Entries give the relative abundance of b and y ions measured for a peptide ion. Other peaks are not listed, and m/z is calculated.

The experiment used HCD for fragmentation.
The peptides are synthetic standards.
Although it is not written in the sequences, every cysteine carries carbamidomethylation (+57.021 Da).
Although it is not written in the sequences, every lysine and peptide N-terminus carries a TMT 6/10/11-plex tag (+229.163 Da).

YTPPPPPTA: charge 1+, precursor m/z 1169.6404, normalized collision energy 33
191.103,10 y2
288.155,140 y3
385.208,609 y4
393.234,160 b1
482.261,999 y5
494.281,370 b2
579.314,729 y6
591.334,70 b3
676.366,629 y7
688.387,70 b4
777.414,20 y8
785.440,70 b5

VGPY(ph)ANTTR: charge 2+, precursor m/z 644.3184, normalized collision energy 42
175.119,999 y1
276.167,240 y2
329.239,789 b1
377.214,150 y3
386.260,569 b2
451.692,70 y7++
480.203,60 y8++
491.257,110 y4
562.294,90 y5
726.343,220 b4
797.380,140 b5
902.377,130 y7
911.423,190 b6
959.398,490 y8

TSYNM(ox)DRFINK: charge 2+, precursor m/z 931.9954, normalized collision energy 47
331.218,989 b1
376.276,809 y1
418.250,999 b2
453.790,190 y5++
490.319,899 y2
581.313,719 b3
603.403,440 y3
695.356,719 b4
750.471,380 y4
906.572,290 y5
1021.599,170 y6

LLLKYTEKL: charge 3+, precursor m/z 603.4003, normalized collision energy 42
132.102,20 y1
343.254,999 b1
456.338,779 b2
463.844,300 b4++
489.360,410 y2
545.375,120 b5++
569.422,400 b3
595.899,140 b6++
618.402,250 y3
620.389,290 y6++
660.421,270 b7++
676.931,300 y7++
719.450,390 y4
733.473,420 y8++
882.513,480 y5
926.680,40 b4
1239.771,50 y6